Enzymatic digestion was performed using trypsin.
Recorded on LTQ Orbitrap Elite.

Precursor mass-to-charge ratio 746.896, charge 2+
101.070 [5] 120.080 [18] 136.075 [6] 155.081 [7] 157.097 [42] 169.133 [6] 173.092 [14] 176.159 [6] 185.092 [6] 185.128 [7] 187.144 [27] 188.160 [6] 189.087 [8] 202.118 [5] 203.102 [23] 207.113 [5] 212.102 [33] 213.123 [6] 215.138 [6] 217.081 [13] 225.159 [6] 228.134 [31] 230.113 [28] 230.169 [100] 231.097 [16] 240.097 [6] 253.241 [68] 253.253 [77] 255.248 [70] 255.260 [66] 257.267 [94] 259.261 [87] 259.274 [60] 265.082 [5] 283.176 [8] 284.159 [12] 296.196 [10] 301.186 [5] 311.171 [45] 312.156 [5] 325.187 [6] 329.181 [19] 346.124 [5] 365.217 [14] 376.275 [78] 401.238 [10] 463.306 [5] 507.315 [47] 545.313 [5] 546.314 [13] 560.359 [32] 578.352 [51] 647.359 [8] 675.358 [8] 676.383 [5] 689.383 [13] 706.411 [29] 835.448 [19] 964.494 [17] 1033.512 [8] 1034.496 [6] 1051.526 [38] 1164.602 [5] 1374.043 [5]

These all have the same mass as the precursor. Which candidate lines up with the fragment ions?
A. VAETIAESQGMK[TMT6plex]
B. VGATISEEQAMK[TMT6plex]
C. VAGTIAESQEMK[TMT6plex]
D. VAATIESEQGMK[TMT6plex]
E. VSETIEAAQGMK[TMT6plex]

(B)
For the b and y ions, the match counts are 2 for A, 11 for B, 6 for C, 2 for D and 2 for E.

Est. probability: 99%
Ions assigned: 101.070 -> immonium Q | 157.097 -> b2 | 212.102 -> GAT-H2O internal | 228.134 -> b3 | 230.113 -> GAT internal | 230.169 -> whole tag | 301.186 -> a4 | 311.171 -> b4-H2O | 329.181 -> b4 | 346.124 -> SEE internal | 376.275 -> y1 | 507.315 -> y2 | 578.352 -> y3 | 689.383 -> y4-NH3 | 706.411 -> y4 | 835.448 -> y5 | 964.494 -> y6 | 1033.512 -> y7-H2O | 1034.496 -> y7-NH3 | 1051.526 -> y7 | 1164.602 -> y8